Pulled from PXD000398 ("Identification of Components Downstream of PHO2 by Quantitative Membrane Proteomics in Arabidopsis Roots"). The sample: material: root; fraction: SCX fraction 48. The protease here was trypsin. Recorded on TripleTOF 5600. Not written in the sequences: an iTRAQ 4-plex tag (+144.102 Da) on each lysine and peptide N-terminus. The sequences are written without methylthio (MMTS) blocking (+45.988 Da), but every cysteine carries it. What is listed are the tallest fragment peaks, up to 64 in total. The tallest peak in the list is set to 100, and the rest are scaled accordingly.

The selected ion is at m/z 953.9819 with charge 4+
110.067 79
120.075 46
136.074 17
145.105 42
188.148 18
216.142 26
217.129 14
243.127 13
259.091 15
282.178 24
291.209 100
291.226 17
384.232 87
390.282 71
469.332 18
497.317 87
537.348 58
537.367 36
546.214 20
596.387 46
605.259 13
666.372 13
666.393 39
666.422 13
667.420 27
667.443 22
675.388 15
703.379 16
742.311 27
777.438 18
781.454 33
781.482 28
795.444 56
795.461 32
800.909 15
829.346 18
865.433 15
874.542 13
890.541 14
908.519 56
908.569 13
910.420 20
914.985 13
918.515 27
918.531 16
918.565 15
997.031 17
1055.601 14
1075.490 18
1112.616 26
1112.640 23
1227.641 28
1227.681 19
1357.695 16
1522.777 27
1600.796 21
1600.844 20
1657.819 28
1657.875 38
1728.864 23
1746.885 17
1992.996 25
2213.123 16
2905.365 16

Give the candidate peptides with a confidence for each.
APALVANHPTYNEHSVFYGPFEDGFLEEFVK - firm

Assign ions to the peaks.
immonium Y	136.074
a1	188.148
internal EE	259.091
internal PAL	282.178
b3	384.232
y2	390.282
b4	497.317
y3	537.348
b5	596.387
internal PTYNE	605.259
y4	666.393
b6	667.420
internal PTYNEH	742.311
y5-18	777.438
b7	781.482
y5	795.444
y12(2+)	800.909
b15-17(2+)	865.433
y6	908.519
b8	918.531
y7	1055.601
y8	1112.616
y9	1227.641
b13	1522.777
y12	1600.796
y13	1657.819
b15-18	1728.864
b15	1746.885
b17	1992.996
b19	2213.123
b25	2905.365

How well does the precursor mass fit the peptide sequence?
Compared with the calculated m/z (953.9764), the error amounts to +5.7 ppm.

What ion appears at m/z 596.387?
At m/z 596.387 the ion is b5, which denotes the first 5 residues (APALV), charge 1+.

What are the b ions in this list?
b3, b4, b5, b6, b7, b8, b13, b15, b17, b19 and b25.

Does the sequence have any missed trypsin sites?
None.